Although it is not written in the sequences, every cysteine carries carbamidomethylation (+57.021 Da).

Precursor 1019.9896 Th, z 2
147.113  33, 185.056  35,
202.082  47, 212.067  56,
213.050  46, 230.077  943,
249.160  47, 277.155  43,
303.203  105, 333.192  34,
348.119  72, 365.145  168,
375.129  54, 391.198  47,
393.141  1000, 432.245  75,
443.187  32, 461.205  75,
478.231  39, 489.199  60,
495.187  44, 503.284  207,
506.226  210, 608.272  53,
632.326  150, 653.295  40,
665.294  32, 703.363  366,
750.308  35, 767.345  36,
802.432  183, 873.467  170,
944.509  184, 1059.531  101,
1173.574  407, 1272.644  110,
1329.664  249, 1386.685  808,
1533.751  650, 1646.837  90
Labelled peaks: {"147.113": "y1", "202.082": "a2", "212.067": "b2-H2O", "213.050": "b2-NH3", "230.077": "b2", "249.160": "YL-CO internal", "277.155": "YL internal", "303.203": "y3", "365.145": "a3", "375.129": "b3-H2O", "391.198": "NYL internal", "393.141": "b3", "432.245": "y4", "478.231": "a4", "489.199": "b4-NH3", "503.284": "y5", "506.226": "b4", "632.326": "y6", "653.295": "b5", "703.363": "y7", "750.308": "b7-NH3", "802.432": "y8", "873.467": "y9", "944.509": "y10", "1059.531": "y11", "1173.574": "y12", "1272.644": "y13", "1329.664": "y14", "1386.685": "y15", "1533.751": "y16", "1646.837": "y17"}
Peptide candidates:
- DNYLFGGVNDAAVAEAEGVK [high, 99%]
Formula: C89H135N23O32 | Calculated monoisotopic mass: 2037.9643 Da | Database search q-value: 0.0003 | Observed mass: 2037.965 Da

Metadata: This one is from Verticillium dahliae JR2. Conditions of this sample: strain: JR2; material: mycelium; medium: simulated xylem medium; time: 2 days; extract: GFP pull-down eluate. Digestion protease: trypsin. MS instrument: Q Exactive HF. Charge deconvolution was applied to those fragments whose charge was readable.